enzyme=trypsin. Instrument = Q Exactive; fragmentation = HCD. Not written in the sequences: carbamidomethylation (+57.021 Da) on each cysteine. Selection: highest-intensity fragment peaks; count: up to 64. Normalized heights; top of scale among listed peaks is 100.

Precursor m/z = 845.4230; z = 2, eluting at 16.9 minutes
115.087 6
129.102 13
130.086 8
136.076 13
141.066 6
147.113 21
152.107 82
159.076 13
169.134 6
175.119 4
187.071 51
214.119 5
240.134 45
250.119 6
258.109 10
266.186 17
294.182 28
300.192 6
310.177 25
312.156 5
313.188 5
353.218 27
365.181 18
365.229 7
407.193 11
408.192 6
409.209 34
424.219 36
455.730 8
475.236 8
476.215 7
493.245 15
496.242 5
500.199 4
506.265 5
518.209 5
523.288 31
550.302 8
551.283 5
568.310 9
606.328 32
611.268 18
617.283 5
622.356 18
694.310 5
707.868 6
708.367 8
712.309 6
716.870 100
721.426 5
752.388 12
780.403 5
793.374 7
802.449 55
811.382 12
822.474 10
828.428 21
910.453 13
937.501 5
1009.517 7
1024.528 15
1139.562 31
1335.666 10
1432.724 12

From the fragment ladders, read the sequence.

Precursor at m/z 845.4230 and 2+, hence neutral mass 1688.831 Da.

y series (read from the C-terminus; start 19.018, water plus a proton):
y1 147.113: +128.095 = K
y2 310.177: +163.064 = Y
y3 424.219: +114.042 = N
y4 523.288: +99.069 = V
y5 622.356: +99.068 = V
y6 721.426: +99.070 = V
y7 822.474: +101.048 = T
y8 937.501: +115.027 = D
y9 1024.528: +87.027 = S
y10 1139.562: +115.034 = D
y12 1432.724: +293.162 = a gap that fits H + R (order open)
What remains between the final y ion and the whole peptide (MH+)? 257.11 = a gap that fits A + W, or E + Q (order open)

For the b series, read from the N-terminus and start from a proton (1.007):
b ion 187.071: +186.064 = a gap that fits W, or A + D, or E + G (order open)
b ion 258.109: +71.038 = A
b ion 551.283: +293.174 = a gap that fits H + R (order open)

Sequence with mass gaps: [gap 186.064]A[gap 293.174]DSDTVVVNYK.

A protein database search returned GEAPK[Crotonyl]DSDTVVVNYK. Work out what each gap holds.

186.064: GE, 186.064 by calculation
293.174: PK[Crotonyl], 293.174 by calculation
Its calculated mass is 1688.826 Da, and the precursor gives 1688.831.

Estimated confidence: 0.99
Peak labels: y1-H2O at 129.102, y1-NH3 at 130.086, Y immonium at 136.076, y1 at 147.113, a2 at 159.076, b2 at 187.071, internal-VN at 214.119, b3 at 258.109, internal-PK[Crotonyl]-CO at 266.186, internal-PK[Crotonyl] at 294.182, internal-TVV at 300.192, y2 at 310.177, internal-K[Crotonyl]D at 312.156, internal-VVN at 313.188, y3-NH3 at 407.193, internal-PK[Crotonyl]D at 409.209, y3 at 424.219, internal-PK[Crotonyl]DS at 496.242, y4-NH3 at 506.265, y4 at 523.288, b5 at 551.283, internal-PK[Crotonyl]DSD at 611.268, y5 at 622.356, y12-H2O^2+ at 707.868, y12-H2O^2+ isotope at 708.367, y12^2+ at 716.870, y6 at 721.426, y13^2+ at 752.388, y7 at 822.474, y8 at 937.501, y9 at 1024.528, y10 at 1139.562, y12 at 1432.724